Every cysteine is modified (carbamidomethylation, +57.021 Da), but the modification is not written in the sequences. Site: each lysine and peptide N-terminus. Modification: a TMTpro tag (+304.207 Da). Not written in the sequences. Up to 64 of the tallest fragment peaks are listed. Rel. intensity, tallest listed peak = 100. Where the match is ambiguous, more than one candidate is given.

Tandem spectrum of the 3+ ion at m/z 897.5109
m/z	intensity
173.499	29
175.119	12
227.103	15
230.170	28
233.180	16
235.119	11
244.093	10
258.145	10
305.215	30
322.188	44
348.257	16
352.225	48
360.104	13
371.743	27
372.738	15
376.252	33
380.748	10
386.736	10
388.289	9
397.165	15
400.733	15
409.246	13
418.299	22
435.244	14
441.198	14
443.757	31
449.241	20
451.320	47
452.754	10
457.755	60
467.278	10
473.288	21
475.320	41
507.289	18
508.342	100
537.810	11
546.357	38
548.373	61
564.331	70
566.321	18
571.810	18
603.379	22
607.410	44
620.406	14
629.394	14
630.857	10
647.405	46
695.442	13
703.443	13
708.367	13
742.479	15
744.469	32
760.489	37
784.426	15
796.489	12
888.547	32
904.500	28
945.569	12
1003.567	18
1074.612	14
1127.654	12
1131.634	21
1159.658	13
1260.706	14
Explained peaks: 451.320 y1 +K; 508.342 y2 +G; 607.410 y3 +V; 744.469 y4 +H; 372.738 y4++; 904.500 y5 +C; 452.754 y5++; 1003.567 y6 +V; 1159.658 y8 +GV; 1260.706 y9 +T; 630.857 y9++; 376.252 b1 +A; 475.320 b2 +V; 546.357 b3 +A; 647.405 b4 +T; 760.489 b5 +L; 888.547 b6 +Q; 945.569 b7 +G; 1074.612 b8 +E; 1131.634 b9 +G; 629.394 b4-H2O; 742.479 b5-H2O; 348.257 a1; 244.093 internal GEG; 258.145 internal GLS; 397.165 internal VCH; 305.215 intact tag
Possible peptides:
#1 AVATLQGEGLSVTGVVCHVGK | 99%
Modified residues: only the fixed ones; Precursor mass error: +1.0 ppm; Intensity explained: 47%; Bond coverage: 17 of 20; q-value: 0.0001; Protein: Dehydrogenase/reductase SDR family member 4 (Dhrs4, Q8VID1); Location: 73-93; Residues the ladder does not order: L10-V12, G14-V15

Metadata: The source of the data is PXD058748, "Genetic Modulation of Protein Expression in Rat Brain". The biological material was derived from Rattus norvegicus. The sample: material: whole brain. Digestion was done with trypsin. Instrument used: Orbitrap Fusion. Fragmentation used: HCD.